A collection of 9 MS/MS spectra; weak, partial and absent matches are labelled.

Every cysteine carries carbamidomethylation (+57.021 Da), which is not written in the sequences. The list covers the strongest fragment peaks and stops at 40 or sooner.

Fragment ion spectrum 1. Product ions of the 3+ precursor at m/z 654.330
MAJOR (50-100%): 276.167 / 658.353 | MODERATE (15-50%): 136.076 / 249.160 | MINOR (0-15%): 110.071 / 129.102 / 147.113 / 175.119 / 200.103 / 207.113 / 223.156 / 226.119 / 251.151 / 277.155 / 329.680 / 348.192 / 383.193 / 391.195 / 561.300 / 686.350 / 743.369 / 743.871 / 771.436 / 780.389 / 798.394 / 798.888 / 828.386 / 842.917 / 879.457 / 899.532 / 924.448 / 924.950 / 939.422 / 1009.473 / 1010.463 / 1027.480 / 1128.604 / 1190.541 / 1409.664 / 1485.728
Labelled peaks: no assignments
Assignment: none found

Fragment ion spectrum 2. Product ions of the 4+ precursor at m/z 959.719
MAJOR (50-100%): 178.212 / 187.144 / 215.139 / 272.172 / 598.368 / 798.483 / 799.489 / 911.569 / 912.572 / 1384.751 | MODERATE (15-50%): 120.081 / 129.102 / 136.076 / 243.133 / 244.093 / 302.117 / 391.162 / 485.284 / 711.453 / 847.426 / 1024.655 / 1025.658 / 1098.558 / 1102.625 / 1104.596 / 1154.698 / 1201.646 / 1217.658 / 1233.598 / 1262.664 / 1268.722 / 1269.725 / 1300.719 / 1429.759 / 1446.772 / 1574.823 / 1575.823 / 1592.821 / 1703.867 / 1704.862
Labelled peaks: no assignments
Assignment: none found

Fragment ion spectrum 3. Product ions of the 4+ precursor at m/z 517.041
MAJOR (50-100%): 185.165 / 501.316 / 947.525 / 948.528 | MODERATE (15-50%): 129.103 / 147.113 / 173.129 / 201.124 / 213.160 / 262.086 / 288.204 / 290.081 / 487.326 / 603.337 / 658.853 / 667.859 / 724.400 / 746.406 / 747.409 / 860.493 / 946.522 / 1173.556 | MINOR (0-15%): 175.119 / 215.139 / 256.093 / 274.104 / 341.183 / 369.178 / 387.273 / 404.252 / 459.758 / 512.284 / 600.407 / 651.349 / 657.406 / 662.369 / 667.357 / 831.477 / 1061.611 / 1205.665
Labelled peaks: no assignments
Assignment: none found

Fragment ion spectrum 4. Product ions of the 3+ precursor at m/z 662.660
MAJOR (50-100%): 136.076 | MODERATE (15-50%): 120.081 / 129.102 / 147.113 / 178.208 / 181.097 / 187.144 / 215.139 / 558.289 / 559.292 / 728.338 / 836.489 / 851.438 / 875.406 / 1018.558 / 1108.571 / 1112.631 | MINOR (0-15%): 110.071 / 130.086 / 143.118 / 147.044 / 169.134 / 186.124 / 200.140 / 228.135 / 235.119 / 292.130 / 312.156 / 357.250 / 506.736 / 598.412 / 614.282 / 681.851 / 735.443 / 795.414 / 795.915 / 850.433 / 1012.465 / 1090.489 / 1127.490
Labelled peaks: no assignments
Assignment: unknown

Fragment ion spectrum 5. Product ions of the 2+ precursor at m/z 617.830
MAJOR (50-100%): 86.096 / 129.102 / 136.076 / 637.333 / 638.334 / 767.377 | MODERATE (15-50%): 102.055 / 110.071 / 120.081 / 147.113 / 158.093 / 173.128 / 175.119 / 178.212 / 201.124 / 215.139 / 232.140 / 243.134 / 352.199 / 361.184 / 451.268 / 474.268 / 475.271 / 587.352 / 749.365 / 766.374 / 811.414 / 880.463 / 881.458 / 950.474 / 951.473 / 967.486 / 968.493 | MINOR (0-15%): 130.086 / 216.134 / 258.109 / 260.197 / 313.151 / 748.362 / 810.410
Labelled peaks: {"y1 +K": 147.113, "b2 +KS": 216.134, "b5 +LKT[Phospho]": 638.334, "b6 +E": 767.377, "b7 +L": 880.463, "b8 +A": 951.473, "y1-H2O": 129.102, "y1-NH3": 130.086, "y4-NH3": 451.268, "b6-H2O": 749.365, "imm(L/I)": 86.096, "imm(E)": 102.055, "imm(H)": 110.071}
Assignment: KSLKT[Phospho]ELAHK
Estimated confidence: 80%
Alternative assignments: KS[Phospho]LKTELAHK (confidence 20%)
Localization is not certain.

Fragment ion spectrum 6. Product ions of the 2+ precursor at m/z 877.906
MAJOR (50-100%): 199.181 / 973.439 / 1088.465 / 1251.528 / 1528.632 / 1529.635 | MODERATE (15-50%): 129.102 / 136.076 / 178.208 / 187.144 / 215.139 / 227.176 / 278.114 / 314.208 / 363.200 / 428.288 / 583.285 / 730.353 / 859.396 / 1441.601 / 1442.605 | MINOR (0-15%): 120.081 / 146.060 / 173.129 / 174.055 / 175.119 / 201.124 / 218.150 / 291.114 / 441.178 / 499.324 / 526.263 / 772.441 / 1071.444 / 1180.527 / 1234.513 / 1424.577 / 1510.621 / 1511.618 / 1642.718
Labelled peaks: no assignments
Assignment: none found

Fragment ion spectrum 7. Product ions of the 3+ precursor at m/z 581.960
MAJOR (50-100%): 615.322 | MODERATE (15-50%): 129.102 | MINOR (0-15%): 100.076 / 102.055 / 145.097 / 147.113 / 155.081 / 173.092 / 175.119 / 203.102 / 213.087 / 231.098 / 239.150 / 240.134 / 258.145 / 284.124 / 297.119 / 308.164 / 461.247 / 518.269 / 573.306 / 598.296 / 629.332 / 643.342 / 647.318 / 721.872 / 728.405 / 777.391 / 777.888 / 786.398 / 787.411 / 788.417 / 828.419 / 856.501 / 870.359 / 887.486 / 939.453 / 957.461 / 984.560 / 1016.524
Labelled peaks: no assignments
Assignment: unknown

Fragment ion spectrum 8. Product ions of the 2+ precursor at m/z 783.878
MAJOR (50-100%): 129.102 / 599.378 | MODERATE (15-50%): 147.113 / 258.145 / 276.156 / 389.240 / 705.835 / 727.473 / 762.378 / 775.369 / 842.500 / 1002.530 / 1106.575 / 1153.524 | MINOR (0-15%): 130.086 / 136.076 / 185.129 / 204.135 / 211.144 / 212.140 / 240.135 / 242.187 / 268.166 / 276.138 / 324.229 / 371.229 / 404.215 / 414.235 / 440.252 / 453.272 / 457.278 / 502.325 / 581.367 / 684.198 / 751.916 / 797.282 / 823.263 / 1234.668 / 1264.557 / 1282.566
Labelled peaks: no assignments
Assignment: no peptide assigned

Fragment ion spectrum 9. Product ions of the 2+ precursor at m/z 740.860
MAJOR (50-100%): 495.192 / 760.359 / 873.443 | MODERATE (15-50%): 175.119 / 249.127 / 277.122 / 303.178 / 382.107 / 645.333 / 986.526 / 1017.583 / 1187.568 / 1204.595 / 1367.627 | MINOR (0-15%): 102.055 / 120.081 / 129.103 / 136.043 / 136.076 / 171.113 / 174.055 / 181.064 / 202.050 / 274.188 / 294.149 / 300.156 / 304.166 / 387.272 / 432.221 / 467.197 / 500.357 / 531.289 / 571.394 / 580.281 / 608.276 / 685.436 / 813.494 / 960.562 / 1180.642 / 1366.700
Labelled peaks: no assignments
Assignment: no peptide assigned

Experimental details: Sample species: Borreliella burgdorferi.